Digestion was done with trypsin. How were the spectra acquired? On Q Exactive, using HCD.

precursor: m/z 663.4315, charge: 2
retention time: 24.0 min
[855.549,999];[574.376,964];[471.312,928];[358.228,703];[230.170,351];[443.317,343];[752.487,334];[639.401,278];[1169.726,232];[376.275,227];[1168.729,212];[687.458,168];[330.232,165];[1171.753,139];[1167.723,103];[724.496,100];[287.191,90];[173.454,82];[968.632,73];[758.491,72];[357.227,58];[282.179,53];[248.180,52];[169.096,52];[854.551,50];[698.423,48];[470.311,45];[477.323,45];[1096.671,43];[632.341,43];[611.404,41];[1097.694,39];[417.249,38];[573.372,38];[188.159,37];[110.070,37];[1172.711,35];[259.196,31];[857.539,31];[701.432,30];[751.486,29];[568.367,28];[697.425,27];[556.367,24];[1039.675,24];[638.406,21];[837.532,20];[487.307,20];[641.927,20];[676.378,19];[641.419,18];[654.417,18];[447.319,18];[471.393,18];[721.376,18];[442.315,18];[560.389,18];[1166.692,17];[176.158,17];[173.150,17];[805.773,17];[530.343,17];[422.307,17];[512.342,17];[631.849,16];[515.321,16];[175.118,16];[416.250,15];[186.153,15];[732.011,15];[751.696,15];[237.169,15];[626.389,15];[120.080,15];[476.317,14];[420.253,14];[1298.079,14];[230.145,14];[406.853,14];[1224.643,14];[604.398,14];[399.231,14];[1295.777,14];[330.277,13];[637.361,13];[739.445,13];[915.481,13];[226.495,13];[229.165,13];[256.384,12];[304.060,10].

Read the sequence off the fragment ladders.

Charge 2+ and m/z 663.4315 put the neutral mass of the precursor at 1324.848 Da.

The y series goes from the C-terminus, and its starting value is water plus a proton (19.018):
y1 376.275: +357.257 = K(+229.16)
y2 477.323: +101.048 = T
y3 574.376: +97.053 = P
y4 687.458: +113.082 = L/I
y5 758.491: +71.033 = A
y6 855.549: +97.058 = P
y7 968.632: +113.083 = L/I
y8 1039.675: +71.043 = A
Delta mass, final y ion to intact peptide (MH+): 286.18 = G with the terminal +229.16

Stepping through the b ions from the N-terminus, beginning from a proton (1.007):
b1 287.191: +286.184 = G with the terminal +229.16
b2 358.228: +71.037 = A
b3 471.312: +113.084 = L/I
b4 568.367: +97.055 = P
b5 639.401: +71.034 = A
b6 752.487: +113.086 = L/I
Gap from the last b ion to MH+ - H2O: 555.36 = a gap, not read here

matched_peptide = [+229.1629]-GAIPALPTK[+229.1629]; calculated_mass = 1324.848 Da. The steps do not tell L from I, so the letters chosen there are not shown by the ladders.

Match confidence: almost certain
Explained peaks:
internal PA	169.096
whole tag	230.170
a1	259.196
internal AIP	282.179
b1	287.191
a2	330.232
b2	358.228
y1	376.275
a3	443.317
b3	471.312
y2	477.323
y3-H2O	556.367
b4	568.367
y3	574.376
a5	611.404
b5	639.401
y4	687.458
a6	724.496
b6	752.487
y5	758.491
y6-H2O	837.532
y6	855.549
y7	968.632
y8	1039.675